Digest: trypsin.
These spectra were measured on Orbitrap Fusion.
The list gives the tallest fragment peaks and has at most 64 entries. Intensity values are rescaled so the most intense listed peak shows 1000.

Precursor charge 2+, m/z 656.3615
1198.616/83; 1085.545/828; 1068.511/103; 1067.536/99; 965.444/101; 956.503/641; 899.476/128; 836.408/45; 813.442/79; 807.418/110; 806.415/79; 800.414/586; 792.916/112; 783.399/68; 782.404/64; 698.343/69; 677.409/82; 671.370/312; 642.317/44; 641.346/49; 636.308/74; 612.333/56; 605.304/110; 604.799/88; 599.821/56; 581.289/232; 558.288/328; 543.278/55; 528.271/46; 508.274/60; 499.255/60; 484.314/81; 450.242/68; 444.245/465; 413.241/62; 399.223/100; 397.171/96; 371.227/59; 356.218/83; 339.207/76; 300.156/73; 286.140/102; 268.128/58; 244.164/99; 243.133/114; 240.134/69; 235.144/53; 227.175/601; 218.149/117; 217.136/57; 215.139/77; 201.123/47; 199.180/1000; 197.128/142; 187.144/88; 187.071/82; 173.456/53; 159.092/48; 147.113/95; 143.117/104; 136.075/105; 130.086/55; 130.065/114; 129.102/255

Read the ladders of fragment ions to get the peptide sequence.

The precursor is at m/z 656.3615, its charge is 2+, and its neutral mass is 1310.708 Da.

y-ion series, C-terminus onward, starting at 19.018 (water plus a proton):
y1 147.113: +128.095 = K
y2 218.149: +71.036 = A
y4 444.245: +226.096 = tentatively E + P, order unknown
y5 558.288: +114.043 = N
y6 671.370: +113.082 = L/I
y7 800.414: +129.044 = E
y8 899.476: +99.062 = V
y9 956.503: +57.027 = G
y10 1085.545: +129.042 = E
Remaining mass between the last y ion and MH+: 226.17 = possibly L/I + L/I

From the N-terminus, the b series, with one proton (1.007) as its origin:
b2 227.175: +226.168 = possibly L/I + L/I
b3 356.218: +129.043 = E
b4 413.241: +57.023 = G
b6 641.346: +228.105 = tentatively D + L/I, or E + V, or M + P, or N + N, order unknown

Sequence with mass gaps: [226.168]EGVELN[226.096]AK. I and L are not distinguished.

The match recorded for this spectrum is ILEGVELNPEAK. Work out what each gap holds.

- IL: calculated 226.168, observed 226.168
- PE: calculated 226.095, observed 226.096
The peptide's calculated mass is 1310.708 Da.

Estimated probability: 0.99
Assigned peaks: y1 (147.113), y2 (218.149), y4 (444.245), y5 (558.288), y6 (671.370), y7 (800.414), y8 (899.476), y8++ (450.242), y9 (956.503), y10 (1085.545), y10++ (543.278), y11++ (599.821), b2 (227.175), b3 (356.218), b4 (413.241), b6 (641.346), y1-H2O (129.102), y1-NH3 (130.086), y2-NH3 (201.123), y7-H2O (782.404), y10-H2O (1067.536), y10-NH3 (1068.511), a2 (199.180), internal EG (187.071), internal LE-CO (215.139), internal LE (243.133), internal EGV-H2O (268.128), internal EGV (286.140), internal LEG (300.156), internal LEGV (399.223)